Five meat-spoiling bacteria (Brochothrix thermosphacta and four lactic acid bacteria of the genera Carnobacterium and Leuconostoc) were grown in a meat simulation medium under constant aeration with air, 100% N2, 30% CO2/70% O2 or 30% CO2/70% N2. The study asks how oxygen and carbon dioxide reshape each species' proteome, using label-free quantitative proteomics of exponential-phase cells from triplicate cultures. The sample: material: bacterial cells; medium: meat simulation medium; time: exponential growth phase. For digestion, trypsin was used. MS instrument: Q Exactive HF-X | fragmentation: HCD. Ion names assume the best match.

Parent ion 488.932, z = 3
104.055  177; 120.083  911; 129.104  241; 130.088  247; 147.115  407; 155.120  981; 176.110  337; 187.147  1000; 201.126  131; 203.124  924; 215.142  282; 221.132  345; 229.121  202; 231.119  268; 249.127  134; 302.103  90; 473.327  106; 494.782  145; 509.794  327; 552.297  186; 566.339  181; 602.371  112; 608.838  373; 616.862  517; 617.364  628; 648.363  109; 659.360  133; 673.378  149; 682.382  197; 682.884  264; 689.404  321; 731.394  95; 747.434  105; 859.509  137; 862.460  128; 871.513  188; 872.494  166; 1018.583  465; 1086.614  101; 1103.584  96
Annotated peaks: 147.12 is y1 | 473.33 is y4 | 602.37 is y5 | 689.40 is y6 | 859.51 is y8 | 494.78 is y9++ | 1103.58 is y10 | 552.30 is y10++ | 608.84 is y11++ | 659.36 is y12++ | 249.13 is b2 | 129.10 is y1-H2O | 130.09 is y1-NH3 | 231.12 is b2-H2O | 221.13 is a2 | 302.10 is DEG internal | 120.08 is immonium F
Sequence: FTLDEGLSEAVRK (0.90)
Elemental formula: C64H105N17O22
Matched intensity: 36%
Backbone bonds with an ion: 9 of 12
Source protein: Valine--tRNA ligase (valS, A0A7Z8CWU0)
Location: 148-160
Organism: Carnobacterium divergens
Measured neutral mass: 1463.774 Da